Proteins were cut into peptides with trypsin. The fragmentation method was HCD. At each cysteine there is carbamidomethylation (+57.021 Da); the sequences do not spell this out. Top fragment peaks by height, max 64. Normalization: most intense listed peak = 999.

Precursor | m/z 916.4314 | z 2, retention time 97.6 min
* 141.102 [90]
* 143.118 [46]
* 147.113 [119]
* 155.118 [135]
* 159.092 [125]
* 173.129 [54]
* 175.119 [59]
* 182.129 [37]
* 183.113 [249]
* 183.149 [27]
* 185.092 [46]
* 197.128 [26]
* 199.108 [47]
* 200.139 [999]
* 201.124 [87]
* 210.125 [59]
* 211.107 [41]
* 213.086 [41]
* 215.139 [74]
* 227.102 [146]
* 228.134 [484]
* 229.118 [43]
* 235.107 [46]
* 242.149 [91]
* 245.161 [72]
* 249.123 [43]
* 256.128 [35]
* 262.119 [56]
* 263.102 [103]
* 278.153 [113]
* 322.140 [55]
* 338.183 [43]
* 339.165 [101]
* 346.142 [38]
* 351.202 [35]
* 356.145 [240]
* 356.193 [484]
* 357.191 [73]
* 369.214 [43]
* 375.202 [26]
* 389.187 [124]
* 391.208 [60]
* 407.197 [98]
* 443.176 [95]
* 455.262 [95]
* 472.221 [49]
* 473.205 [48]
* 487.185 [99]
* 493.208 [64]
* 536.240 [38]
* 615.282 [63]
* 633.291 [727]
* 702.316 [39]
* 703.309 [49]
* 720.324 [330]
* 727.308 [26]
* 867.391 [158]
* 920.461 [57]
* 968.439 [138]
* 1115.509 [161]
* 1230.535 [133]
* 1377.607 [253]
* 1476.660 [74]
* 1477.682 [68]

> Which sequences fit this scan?
NIQVFDFTFSPEEMK (0.99)

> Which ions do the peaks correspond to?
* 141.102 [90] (unassigned)
* 143.118 [46] (unassigned)
* 147.113 [119] (y1)
* 155.118 [135] (unassigned)
* 159.092 [125] (unassigned)
* 173.129 [54] (unassigned)
* 175.119 [59] (unassigned)
* 182.129 [37] (unassigned)
* 183.113 [249] (unassigned)
* 183.149 [27] (unassigned)
* 185.092 [46] (int SP)
* 197.128 [26] (unassigned)
* 199.108 [47] (int PE-28)
* 200.139 [999] (a2)
* 201.124 [87] (unassigned)
* 210.125 [59] (b2-18)
* 211.107 [41] (b2-17)
* 213.086 [41] (unassigned)
* 215.139 [74] (unassigned)
* 227.102 [146] (int PE)
* 228.134 [484] (b2)
* 229.118 [43] (unassigned)
* 235.107 [46] (int FS)
* 242.149 [91] (int IQ)
* 245.161 [72] (unassigned)
* 249.123 [43] (int FT)
* 256.128 [35] (unassigned)
* 262.119 [56] (unassigned)
* 263.102 [103] (int FD)
* 278.153 [113] (y2)
* 322.140 [55] (unassigned)
* 338.183 [43] (b3-18)
* 339.165 [101] (b3-17)
* 346.142 [38] (unassigned)
* 351.202 [35] (unassigned)
* 356.145 [240] (int PEE)
* 356.193 [484] (b3)
* 357.191 [73] (unassigned)
* 369.214 [43] (unassigned)
* 375.202 [26] (int QVF)
* 389.187 [124] (y3-18)
* 391.208 [60] (unassigned)
* 407.197 [98] (y3)
* 443.176 [95] (int SPEE)
* 455.262 [95] (b4)
* 472.221 [49] (unassigned)
* 473.205 [48] (unassigned)
* 487.185 [99] (int PEEM)
* 493.208 [64] (unassigned)
* 536.240 [38] (y4)
* 615.282 [63] (y5-18)
* 633.291 [727] (y5)
* 702.316 [39] (y6-18)
* 703.309 [49] (unassigned)
* 720.324 [330] (y6)
* 727.308 [26] (unassigned)
* 867.391 [158] (y7)
* 920.461 [57] (unassigned)
* 968.439 [138] (y8)
* 1115.509 [161] (y9)
* 1230.535 [133] (y10)
* 1377.607 [253] (y11)
* 1476.660 [74] (y12)
* 1477.682 [68] (unassigned)

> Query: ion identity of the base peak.
Peak m/z 200.139 -> a2: the first 2 residues (NI), charge 1+, minus CO.

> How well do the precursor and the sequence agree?
Compared with the calculated m/z (916.4322), the error amounts to -0.9 ppm.